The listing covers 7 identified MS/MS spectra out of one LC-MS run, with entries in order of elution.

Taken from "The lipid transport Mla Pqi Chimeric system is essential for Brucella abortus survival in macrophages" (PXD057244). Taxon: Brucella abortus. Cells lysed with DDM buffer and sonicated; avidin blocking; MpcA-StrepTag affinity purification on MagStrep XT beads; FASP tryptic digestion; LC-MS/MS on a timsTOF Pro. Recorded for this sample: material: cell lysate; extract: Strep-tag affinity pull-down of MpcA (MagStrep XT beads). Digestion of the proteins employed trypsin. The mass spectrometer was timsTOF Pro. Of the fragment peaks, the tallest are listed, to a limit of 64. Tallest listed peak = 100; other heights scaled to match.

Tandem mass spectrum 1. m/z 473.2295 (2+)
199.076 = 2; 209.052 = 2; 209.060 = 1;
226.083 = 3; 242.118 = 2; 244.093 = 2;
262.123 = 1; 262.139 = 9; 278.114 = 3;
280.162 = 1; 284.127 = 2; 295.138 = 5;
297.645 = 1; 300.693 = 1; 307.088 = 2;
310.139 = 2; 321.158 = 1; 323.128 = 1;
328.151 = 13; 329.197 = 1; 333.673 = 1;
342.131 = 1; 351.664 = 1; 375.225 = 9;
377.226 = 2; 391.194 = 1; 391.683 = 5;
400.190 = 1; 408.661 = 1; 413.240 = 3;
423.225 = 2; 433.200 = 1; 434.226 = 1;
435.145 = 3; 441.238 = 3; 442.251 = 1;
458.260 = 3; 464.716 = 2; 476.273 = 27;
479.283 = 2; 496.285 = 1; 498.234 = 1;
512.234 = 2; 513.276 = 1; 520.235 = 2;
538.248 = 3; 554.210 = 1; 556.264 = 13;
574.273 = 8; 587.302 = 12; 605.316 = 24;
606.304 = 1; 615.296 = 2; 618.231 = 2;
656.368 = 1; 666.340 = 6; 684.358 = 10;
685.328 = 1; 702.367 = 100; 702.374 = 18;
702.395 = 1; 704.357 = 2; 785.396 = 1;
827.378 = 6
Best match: ENPETLDK (secure, 99%)
Fragment ions: 702.367 y(6), 476.273 y(4), 605.316 y(5), 556.264 internal PETLD, 328.151 internal PET, 587.302 y(5)-18, 684.358 y(6)-18, 262.139 y(2), 375.225 y(3), 226.083 b(2)-18, 441.238 internal PETL, 458.260 y(4)-18, 464.716 precursor-17^2, 310.139 internal PET-18, 244.093 b(2), 554.210 b(5)-17

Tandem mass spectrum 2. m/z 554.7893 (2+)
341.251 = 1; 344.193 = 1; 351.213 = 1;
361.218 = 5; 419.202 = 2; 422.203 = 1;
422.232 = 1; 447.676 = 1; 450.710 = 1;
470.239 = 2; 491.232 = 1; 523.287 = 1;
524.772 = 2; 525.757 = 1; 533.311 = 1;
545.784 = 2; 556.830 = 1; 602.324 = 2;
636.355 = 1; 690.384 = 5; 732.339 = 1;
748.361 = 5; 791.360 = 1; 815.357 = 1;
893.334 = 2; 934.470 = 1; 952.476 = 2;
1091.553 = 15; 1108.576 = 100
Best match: RFDTLDSVR (probable, 90%)
Fragment ions: 1108.576 precursor, 748.361 b(6), 361.218 y(3), 690.384 y(6), 545.784 precursor-18^2, 419.202 b(3), 952.476 y(8), 344.193 y(3)-17, 934.470 b(8)

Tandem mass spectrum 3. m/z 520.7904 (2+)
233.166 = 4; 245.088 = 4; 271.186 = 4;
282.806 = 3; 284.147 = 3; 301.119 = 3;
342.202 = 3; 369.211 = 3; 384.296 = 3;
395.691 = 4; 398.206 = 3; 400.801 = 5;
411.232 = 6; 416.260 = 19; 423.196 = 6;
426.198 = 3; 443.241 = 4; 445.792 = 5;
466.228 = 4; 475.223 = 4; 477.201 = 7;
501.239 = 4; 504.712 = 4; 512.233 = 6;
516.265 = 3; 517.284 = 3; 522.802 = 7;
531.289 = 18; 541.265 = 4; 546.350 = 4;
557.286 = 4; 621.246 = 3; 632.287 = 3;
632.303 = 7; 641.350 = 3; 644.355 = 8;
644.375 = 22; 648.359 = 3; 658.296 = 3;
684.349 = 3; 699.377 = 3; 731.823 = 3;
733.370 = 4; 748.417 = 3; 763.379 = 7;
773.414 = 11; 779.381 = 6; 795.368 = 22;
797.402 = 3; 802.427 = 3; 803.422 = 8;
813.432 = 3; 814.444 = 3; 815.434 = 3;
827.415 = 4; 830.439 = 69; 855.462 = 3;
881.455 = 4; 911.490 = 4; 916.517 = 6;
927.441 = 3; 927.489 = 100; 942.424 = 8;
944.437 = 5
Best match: IPGEIDIQR (secure, 99%)
Fragment ions: 927.489 y(8), 830.439 y(7), 644.375 y(5), 416.260 y(3), 531.289 y(4), 773.414 y(6), 512.233 internal PGEID, 342.202 internal IDI

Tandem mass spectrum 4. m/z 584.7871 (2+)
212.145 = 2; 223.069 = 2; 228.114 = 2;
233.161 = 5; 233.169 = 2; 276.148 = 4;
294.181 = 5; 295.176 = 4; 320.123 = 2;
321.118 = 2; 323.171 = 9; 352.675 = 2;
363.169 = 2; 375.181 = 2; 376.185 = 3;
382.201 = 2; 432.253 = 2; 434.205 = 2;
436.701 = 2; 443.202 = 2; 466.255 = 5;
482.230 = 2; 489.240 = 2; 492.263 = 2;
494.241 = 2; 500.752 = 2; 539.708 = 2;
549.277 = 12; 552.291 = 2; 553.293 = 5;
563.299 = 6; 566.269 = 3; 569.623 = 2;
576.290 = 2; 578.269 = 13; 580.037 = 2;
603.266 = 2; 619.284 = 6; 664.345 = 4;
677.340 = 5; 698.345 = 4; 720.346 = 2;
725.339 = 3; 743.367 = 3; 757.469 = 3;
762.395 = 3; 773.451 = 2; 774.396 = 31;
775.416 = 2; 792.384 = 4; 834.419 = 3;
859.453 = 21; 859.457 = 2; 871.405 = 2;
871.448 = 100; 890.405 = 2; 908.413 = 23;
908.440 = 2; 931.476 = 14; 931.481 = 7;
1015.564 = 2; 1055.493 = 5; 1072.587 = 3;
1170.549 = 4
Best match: LFDETMSGLR (probable, 90%)
Fragment ions: 908.413 y(8), 563.299 y(5), 1055.493 y(9), 233.161 a(2), 664.345 y(6), 376.185 b(3), 432.253 y(4), 890.405 y(8)-18

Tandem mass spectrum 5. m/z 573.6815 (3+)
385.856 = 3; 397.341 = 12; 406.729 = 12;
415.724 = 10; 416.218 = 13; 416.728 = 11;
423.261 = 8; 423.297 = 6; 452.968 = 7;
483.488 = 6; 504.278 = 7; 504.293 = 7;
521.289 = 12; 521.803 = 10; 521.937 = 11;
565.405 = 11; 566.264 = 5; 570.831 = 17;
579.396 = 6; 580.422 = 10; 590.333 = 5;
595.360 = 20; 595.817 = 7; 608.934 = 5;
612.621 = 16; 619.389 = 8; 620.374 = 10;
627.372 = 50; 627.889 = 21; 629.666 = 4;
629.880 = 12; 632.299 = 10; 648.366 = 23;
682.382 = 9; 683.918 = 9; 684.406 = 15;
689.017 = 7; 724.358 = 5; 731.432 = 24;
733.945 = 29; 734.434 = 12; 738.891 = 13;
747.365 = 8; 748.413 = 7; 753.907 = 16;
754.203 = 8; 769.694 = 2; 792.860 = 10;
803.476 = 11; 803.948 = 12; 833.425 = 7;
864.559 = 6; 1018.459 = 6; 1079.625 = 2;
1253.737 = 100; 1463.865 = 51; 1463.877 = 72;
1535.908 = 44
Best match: IAAPILVGRPQVVETR (probable, 90%)
Fragment ions: 1253.737 y(11), 1463.865 y(13), 627.372 y(11)^2, 570.831 y(10)^2, 521.289 y(9)^2, 803.476 y(15)^2, 683.918 y(12)^2, 504.278 y(4), 423.297 internal PILV, 579.396 b(6)

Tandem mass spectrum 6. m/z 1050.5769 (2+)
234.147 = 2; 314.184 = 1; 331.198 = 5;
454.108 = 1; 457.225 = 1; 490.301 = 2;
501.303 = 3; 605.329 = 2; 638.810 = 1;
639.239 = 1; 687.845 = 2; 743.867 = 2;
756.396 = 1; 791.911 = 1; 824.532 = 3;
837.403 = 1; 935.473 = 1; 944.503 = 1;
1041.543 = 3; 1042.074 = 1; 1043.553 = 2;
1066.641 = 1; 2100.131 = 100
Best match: ITFKDTEQAAGNPLIAVPSK (probable, 90%)
Fragment ions: 2100.131 precursor, 331.198 y(3), 501.303 y(5), 824.532 y(8), 490.301 b(4), 605.329 b(5), 234.147 y(2), 743.867 b(14)^2, 638.810 b(12)^2, 1066.641 y(11), 1042.074 precursor-17^2, 791.911 b(15)-17^2

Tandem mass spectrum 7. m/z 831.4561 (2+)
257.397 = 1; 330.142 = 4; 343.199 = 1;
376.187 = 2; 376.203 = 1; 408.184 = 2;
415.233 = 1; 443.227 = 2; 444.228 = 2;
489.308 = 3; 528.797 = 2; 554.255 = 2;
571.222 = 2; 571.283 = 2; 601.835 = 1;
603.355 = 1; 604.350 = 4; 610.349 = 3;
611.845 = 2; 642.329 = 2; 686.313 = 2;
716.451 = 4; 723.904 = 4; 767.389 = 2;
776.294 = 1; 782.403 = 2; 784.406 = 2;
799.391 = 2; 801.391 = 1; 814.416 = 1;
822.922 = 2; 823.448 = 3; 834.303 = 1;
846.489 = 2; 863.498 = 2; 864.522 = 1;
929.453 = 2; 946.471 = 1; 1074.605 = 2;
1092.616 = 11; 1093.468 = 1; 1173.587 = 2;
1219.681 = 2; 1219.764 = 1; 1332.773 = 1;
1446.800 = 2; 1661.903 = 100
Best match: SQNLQDLFLNSVRK (secure, 99%)
Fragment ions: 1661.903 precursor, 723.904 y(12)^2, 716.451 y(6), 330.142 b(3), 489.308 y(4), 610.349 y(10)^2, 799.391 b(7), 822.922 precursor-17^2, 1446.800 y(12), 686.313 b(6), 376.187 internal DLF, 846.489 y(7)-17, 929.453 b(8)-17, 1219.681 y(10), 1074.605 y(9)-17, 863.498 y(7), 571.283 b(5), 443.227 b(4), 1173.587 b(10), 554.255 b(5)-17, 946.471 b(8), 603.355 y(5), 601.835 y(10)-17^2, 415.233 a(4), 1332.773 y(11)